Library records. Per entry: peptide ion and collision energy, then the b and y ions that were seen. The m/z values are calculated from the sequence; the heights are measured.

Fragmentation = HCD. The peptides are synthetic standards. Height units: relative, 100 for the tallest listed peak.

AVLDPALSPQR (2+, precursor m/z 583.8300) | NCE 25
171.113 41 b2
175.119 1 y1
284.197 12 b3
303.178 1 y2
384.722 68 y7++
399.224 28 b4
400.230 13 y3
442.235 10 y8++
487.262 21 y4
496.277 1 b5
498.777 7 y9++
548.311 1 y10++
567.314 3 b6
600.346 8 y5
671.383 6 y6
680.398 6 b7
767.430 3 b8
768.436 100 y7
883.463 30 y8
992.541 1 b10
996.547 22 y9

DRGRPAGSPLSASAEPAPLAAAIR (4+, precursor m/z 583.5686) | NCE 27
175.119 2 y1
243.133 1 b4++
272.135 1 b2
288.203 1 y2
336.518 1 b10+++
356.229 48 y7++
359.240 2 y3
365.528 1 b11+++
389.207 1 b12+++
391.748 2 y8++
399.204 1 b8++
418.218 2 b13+++
430.277 6 y4
440.274 22 y9++
441.897 1 b14+++
484.911 3 b15+++
501.314 16 y5
504.273 8 b10++
517.262 3 b16+++
540.941 2 b17+++
547.789 7 b11++
573.292 2 b18+++
583.307 23 b12++
614.398 6 y6
626.823 21 b13++
634.666 1 b20+++
653.348 3 b6
658.345 1 b21+++
662.342 43 b14++
711.451 53 y7
726.863 100 b15++
739.413 1 y23+++
775.390 1 b16++
782.488 5 y8
797.401 5 b8
810.908 31 b17++
879.541 40 y9
915.977 1 b19++
1008.584 2 y10

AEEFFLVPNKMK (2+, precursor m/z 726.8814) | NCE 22
147.113 9 y1
201.087 23 b2
278.153 6 y2
330.130 27 b3
406.248 2 y3
477.198 19 b4
488.786 2 y8++
520.291 2 y4
562.320 18 y9++
617.344 100 y5
624.266 17 b5
626.842 41 y10++
691.363 6 y11++
716.412 47 y6
737.350 29 b6
829.496 41 y7
836.419 28 b7
976.565 33 y8
1123.633 11 y9
1175.609 1 b10
1252.676 5 y10
1306.650 5 b11